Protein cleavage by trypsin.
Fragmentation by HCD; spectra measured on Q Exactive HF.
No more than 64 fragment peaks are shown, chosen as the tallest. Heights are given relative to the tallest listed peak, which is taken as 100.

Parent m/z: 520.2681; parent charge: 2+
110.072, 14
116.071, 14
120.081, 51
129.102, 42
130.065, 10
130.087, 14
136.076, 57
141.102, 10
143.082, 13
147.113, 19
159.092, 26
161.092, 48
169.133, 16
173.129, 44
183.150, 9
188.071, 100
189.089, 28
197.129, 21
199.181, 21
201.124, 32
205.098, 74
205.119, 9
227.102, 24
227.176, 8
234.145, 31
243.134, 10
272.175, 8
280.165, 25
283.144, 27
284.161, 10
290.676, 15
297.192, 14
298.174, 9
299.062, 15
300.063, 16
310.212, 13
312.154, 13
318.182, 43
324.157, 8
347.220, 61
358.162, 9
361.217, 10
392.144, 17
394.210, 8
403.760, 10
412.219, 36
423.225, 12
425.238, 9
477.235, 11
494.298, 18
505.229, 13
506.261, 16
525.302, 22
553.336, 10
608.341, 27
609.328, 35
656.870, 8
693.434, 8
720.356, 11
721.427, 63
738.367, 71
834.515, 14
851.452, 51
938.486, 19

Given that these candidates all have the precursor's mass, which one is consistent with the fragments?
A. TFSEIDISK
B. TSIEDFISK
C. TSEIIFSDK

Candidate B. A count of matched b and y ions gives 3 for A, 8 for B and 5 for C.

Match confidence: 0.99
Matched peaks:
120.081	F immonium
129.102	y1-H2O
130.087	y1-NH3
147.113	y1
161.092	a2
189.089	b2
234.145	y2
284.161	b3-H2O
358.162	IED internal
392.144	EDF internal
494.298	y4
505.229	IEDF internal
609.328	y5
720.356	y6-H2O
738.367	y6
851.452	y7
938.486	y8